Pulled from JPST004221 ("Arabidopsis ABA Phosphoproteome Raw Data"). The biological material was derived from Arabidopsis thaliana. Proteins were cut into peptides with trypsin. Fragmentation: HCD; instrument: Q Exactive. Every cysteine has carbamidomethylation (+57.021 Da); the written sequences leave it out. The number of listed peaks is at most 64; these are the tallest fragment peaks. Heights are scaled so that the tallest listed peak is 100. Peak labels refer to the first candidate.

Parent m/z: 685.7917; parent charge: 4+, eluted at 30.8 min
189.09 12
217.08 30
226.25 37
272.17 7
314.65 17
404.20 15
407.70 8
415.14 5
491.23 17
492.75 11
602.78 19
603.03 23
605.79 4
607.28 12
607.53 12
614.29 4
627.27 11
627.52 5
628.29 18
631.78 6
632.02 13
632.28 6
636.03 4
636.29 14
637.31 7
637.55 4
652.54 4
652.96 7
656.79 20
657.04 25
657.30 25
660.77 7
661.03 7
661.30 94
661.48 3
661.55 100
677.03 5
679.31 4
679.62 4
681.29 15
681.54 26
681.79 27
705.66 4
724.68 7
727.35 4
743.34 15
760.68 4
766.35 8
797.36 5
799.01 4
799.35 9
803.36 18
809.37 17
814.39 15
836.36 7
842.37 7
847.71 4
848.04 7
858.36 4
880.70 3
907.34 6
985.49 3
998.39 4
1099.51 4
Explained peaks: {"404.20": "y3 +PCK", "491.23": "y4 +S", "628.29": "y5 +H", "314.65": "y5^2+", "727.35": "y6 +V", "814.39": "y7 +S", "407.70": "y7^2+", "492.75": "y9^2+ +GL", "1099.51": "y10 +D", "614.29": "y11^2+ +Q", "743.34": "y13^2+ +EE", "799.01": "y22^3+", "631.78": "y23^4+ +E", "217.08": "b2 +TD", "907.34": "b17^2+", "797.36": "y7-NH3", "605.79": "y11-NH3^2+", "799.35": "y14-NH3^2+", "415.14": "b4-H3PO4", "858.36": "b17-H3PO4^2+", "998.39": "b19-H2O^2+", "189.09": "a2", "661.30": "parent-H3PO4^4+", "681.29": "parent-H2O^4+", "681.54": "parent-NH3^4+", "632.02": "y23^4+ 13C", "632.28": "y23^4+ 13C2", "661.55": "parent-H3PO4^4+ 13C", "681.79": "parent-NH3^4+ 13C"}
Proposed peptide: TDES[Phospho]GGGGKEKEEEQDGLSVHSPCK, probability 95%
PTMs: phosphorylation on S4; Molecular formula: C106H171N32O49PS; Calculated mass: 2739.1331 Da; Precursor mass error: +1.7 ppm; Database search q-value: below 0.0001; Precursor neutral mass: 2739.138 Da; Stretches of unproven order: T1-D2, S4-E12, P23-K25